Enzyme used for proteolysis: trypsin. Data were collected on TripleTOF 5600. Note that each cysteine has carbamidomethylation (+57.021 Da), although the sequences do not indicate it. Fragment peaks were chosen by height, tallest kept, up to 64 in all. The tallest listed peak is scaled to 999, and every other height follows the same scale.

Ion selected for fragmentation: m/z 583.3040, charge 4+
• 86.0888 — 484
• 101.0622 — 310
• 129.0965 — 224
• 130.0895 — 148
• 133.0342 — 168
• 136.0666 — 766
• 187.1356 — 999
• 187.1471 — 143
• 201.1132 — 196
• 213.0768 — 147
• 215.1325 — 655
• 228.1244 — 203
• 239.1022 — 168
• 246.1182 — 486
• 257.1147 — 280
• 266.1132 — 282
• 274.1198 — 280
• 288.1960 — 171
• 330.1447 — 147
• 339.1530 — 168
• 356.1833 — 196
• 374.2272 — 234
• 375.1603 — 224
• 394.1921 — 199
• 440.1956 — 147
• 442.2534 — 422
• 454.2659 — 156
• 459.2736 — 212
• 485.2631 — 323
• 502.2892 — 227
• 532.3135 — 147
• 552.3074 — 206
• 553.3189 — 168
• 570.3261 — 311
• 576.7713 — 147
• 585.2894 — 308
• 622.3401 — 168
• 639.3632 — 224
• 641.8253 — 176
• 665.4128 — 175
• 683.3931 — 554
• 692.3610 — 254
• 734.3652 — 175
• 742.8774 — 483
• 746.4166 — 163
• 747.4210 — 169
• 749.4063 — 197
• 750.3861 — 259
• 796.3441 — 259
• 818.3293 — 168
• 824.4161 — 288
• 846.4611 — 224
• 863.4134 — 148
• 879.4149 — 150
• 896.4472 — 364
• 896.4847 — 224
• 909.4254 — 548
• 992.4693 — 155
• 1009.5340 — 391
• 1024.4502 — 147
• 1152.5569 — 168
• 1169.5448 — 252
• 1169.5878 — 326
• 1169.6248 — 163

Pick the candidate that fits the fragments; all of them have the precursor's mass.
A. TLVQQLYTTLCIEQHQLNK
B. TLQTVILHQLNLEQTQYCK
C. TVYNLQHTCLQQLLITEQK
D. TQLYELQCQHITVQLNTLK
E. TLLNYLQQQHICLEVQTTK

Best fit: A

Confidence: confident
Identified fragments: {"a2": 187.1471, "y4-NH3": 485.2631, "y4": 502.2892, "b5-H2O": 552.3074, "b5": 570.3261, "y9-NH3 2+": 576.7713, "y9 2+": 585.2894, "y5-NH3": 622.3401, "y5": 639.3632, "y10 2+": 641.8253, "y11 2+": 692.3610, "y12-NH3 2+": 734.3652, "y12 2+": 742.8774, "y6-NH3": 750.3861, "y13 2+": 824.4161, "b7": 846.4611, "y7-NH3": 879.4149, "y7": 896.4472, "y8": 1009.5340, "y9-NH3": 1152.5569, "y9": 1169.5878}